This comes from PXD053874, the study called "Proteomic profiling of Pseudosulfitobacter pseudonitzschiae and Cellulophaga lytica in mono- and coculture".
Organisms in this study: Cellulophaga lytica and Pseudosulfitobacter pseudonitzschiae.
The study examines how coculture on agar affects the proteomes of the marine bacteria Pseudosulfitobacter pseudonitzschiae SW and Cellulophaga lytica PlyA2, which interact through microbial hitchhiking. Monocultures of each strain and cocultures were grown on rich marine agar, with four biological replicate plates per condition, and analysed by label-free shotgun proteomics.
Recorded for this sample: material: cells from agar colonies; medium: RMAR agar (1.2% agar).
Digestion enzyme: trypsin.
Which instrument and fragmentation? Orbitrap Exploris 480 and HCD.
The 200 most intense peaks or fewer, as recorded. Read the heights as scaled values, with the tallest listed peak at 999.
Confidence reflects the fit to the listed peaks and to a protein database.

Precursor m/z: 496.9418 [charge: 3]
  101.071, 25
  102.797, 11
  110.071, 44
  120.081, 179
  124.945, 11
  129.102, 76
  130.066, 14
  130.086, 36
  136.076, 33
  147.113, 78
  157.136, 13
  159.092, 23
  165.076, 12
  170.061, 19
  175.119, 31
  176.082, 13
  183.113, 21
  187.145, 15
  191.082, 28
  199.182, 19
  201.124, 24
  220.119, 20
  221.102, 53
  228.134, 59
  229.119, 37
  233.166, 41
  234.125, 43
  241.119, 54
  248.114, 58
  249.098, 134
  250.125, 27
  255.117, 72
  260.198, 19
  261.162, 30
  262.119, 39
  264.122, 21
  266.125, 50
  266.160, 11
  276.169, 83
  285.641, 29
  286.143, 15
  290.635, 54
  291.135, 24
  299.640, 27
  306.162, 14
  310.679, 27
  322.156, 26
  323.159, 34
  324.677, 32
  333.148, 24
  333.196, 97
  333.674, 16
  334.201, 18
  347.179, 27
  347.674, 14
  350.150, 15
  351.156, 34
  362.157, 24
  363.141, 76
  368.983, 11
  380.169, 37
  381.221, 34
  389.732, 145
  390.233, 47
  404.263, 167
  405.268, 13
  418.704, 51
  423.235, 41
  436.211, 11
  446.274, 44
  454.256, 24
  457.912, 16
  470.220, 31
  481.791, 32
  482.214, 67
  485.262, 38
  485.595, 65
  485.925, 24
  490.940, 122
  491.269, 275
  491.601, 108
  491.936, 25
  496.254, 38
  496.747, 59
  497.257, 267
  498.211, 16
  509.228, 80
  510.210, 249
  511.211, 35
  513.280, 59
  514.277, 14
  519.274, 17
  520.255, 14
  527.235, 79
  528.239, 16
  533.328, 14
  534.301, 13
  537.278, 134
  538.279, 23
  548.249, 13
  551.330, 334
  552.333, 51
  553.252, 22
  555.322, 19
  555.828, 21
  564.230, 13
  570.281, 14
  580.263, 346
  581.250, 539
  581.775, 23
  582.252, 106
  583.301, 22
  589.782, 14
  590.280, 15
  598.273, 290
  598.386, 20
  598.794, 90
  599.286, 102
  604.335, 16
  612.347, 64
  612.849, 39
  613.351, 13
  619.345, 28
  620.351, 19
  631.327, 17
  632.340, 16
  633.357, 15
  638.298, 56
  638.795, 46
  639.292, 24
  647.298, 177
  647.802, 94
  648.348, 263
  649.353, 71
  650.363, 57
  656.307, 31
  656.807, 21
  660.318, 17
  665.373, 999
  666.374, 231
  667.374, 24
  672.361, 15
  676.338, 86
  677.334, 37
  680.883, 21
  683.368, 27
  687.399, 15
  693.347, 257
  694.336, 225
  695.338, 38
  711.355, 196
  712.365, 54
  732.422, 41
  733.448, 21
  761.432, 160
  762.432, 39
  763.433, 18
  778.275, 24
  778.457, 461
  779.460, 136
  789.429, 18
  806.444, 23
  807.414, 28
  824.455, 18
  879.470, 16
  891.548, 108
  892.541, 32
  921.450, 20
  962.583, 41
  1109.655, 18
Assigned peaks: 101.071 is a1 | 110.071 is immonium H | 120.081 is immonium F | 129.102 is y1-H2O | 130.086 is y1-NH3 | 147.113 is y1 | 228.134 is internal-LN | 234.125 is internal-NF-CO | 248.114 is b2-H2O | 249.098 is b2-NH3 | 255.117 is b4-H2O++ | 262.119 is internal-NF | 264.122 is b4++ | 266.125 is b2 | 276.169 is y4++ | 290.635 is b5-H2O++ | 291.135 is b5-H2O++ M+1 | 299.640 is b5++ | 324.677 is y5-NH3++ | 333.196 is y5++ | 347.179 is b6-H2O++ | 347.674 is b6-NH3++ | 362.157 is b3-H2O | 363.141 is b3-NH3 | 380.169 is b3 | 381.221 is y6-NH3++ | 389.732 is y6++ | 390.233 is y6++ M+1 | 404.263 is y3 | 405.268 is y3 M+1 | 446.274 is y7++ | 454.256 is y11+++ | 481.791 is y8++ | 490.940 is precursor-H2O+++ | 491.269 is precursor-NH3+++ | 491.601 is precursor-NH3+++ M+1 | 491.936 is precursor-NH3+++ M+2 | 509.228 is b4-H2O | 510.210 is b4-NH3 | 511.211 is b4-NH3 M+1 | 527.235 is b4 | 528.239 is b4 M+1 | 533.328 is y4-H2O | 534.301 is y4-NH3 | 551.330 is y4 | 552.333 is y4 M+1 | 555.322 is y9++ | 555.828 is y9++ M+1 | 570.281 is a5 | 580.263 is b5-H2O | 581.250 is b5-NH3 | 582.252 is b5-NH3 M+1 | 598.273 is b5 | 612.347 is y10++ | 612.849 is y10++ M+1 | 613.351 is y10++ M+2 | 648.348 is y5-NH3 | 649.353 is y5-NH3 M+1 | 665.373 is y5 | 666.374 is y5 M+1 | 667.374 is y5 M+2 | 672.361 is y11-NH3++ | 680.883 is y11++ | 693.347 is b6-H2O | 694.336 is b6-NH3 | 695.338 is b6-NH3 M+1 | 711.355 is b6 | 712.365 is b6 M+1 | 761.432 is y6-NH3 | 762.432 is y6-NH3 M+1 | 763.433 is y6-NH3 M+2 | 778.457 is y6 | 779.460 is y6 M+1 | 806.444 is b7-H2O | 807.414 is b7-NH3 | 824.455 is b7 | 891.548 is y7 | 921.450 is b8-NH3 | 962.583 is y8 | 1109.655 is y9
Plausible peptides:
1. QHNFAILNFTRK [firm, 99%]
Modified residues: none; Elemental formula: C68H105N21O17; Monoisotopic mass: 1487.7997 Da; Cleavages seen: 10 of 11; Protein: Phosphoenolpyruvate carboxykinase (ATP) (pckA, F0RDJ9); Organism: Cellulophaga lytica; Measured neutral mass: 1487.804 Da